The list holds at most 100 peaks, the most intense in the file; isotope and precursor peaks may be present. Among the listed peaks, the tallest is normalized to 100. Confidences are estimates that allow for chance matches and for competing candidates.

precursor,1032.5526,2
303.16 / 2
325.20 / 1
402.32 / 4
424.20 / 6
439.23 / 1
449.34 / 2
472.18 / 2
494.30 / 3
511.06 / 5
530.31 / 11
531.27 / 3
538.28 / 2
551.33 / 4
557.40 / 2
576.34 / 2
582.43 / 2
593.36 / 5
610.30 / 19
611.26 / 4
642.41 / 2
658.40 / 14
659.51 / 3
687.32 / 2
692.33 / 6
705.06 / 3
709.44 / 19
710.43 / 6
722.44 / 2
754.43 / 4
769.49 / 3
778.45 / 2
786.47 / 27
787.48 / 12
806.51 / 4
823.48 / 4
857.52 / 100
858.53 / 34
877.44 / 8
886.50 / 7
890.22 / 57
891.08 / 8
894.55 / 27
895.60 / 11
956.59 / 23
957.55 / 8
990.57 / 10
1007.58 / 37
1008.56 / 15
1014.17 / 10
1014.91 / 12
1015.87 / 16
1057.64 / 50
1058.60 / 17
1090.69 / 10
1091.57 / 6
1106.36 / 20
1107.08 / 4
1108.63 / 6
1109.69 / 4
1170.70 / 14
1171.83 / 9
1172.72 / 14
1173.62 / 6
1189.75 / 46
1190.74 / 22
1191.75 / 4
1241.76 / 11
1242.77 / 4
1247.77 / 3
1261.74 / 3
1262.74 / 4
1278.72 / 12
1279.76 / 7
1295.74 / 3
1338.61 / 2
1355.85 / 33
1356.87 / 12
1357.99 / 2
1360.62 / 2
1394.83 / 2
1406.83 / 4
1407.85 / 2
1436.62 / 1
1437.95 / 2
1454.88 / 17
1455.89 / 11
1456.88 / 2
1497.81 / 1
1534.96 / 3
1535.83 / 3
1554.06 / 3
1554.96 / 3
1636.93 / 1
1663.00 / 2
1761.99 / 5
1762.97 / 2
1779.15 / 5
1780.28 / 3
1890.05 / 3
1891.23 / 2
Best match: (cam)-NNPQVVNAITVAQQQVQR
Confidence in the match: moderate, 70%
Close rivals: none found
Measured neutral mass: 2063.091 Da
Peak assignments: y2 at 303.16, y3 at 402.32, b4-NH3 at 494.30, y4 at 530.31, y4 M+1 at 531.27, b5-NH3 at 593.36, b5 at 610.30, b5 M+1 at 611.26, y5 at 658.40, y5 M+1 at 659.51, b6-NH3 at 692.33, b6 at 709.44, b6 M+1 at 710.43, y6-NH3 at 769.49, y6 at 786.47, y6 M+1 at 787.48, b7-NH3 at 806.51, b7 at 823.48, y7 at 857.52, y7 M+1 at 858.53, b8-NH3 at 877.44, y16++ at 890.22, b8 at 894.55, b8 M+1 at 895.60, y8 at 956.59, y8 M+1 at 957.55, b9-NH3 at 990.57, b9 at 1007.58, b9 M+1 at 1008.56, y9 at 1057.64, y9 M+1 at 1058.60, b10-H2O at 1090.69, b10 at 1108.63, b10 M+1 at 1109.69, y10 at 1170.70, y10 M+1 at 1171.83, b11-H2O at 1189.75, b11-H2O M+1 at 1190.74, y11 at 1241.76, y11 M+1 at 1242.77, b12-NH3 at 1261.74, b12 at 1278.72, b12 M+1 at 1279.76, y12 at 1355.85, y12 M+1 at 1356.87, b13 at 1406.83, b13 M+1 at 1407.85, y13 at 1454.88, y13 M+1 at 1455.89, b14 at 1534.96, y14 at 1554.06, y14 M+1 at 1554.96, b15 at 1663.00, y16 at 1779.15, y16 M+1 at 1780.28, b17 at 1890.05, b17 M+1 at 1891.23

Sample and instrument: The sample derives from Saccharomyces cerevisiae. Proteins were cut into peptides with trypsin. The instrument in this experiment was Orbitrap Fusion. Fragment tolerance: 0.5 m/z.